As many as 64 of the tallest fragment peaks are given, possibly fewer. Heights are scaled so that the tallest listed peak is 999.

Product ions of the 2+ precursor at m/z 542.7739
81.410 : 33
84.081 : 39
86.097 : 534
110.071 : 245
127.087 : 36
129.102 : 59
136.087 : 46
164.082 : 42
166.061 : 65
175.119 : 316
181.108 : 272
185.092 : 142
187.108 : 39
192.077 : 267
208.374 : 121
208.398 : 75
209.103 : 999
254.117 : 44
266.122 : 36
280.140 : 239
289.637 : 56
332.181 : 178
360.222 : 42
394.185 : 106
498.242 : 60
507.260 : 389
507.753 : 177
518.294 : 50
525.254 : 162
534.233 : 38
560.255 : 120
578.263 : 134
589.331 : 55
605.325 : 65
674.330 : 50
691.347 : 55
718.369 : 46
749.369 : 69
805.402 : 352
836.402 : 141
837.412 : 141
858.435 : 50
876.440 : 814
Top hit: AHASESVIDR
Probability: 0.99
Also possible: none in contention
Modifications: none; Calculated mass: 1083.5309 Da; Error: +2.2 ppm; Share of listed intensity explained: 57%; Bond coverage: 5 of 9; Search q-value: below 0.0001; From protein: 3-hydroxyacyl-CoA dehydrogenase (RAM_40560, A0A9R0P5F4); Taxon: Amycolatopsis mediterranei; Stretches of unproven order: A1-H2, S6-D9
Fragment assignments:
86.097	imm(L/I)
110.071	imm(H)
175.119	y1+
181.108	a2+
187.108	int. SV
209.103	b2+
280.140	b3+
498.242	y9-H2O++
589.331	y5+
718.369	y6+
805.402	y7+
858.435	y8-H2O+
876.440	y8+

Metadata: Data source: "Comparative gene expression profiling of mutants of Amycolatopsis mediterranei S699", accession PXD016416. The sample comes from Amycolatopsis mediterranei S699. Conditions of this sample: material: cells. Digested with trypsin. Spectra from Q Exactive.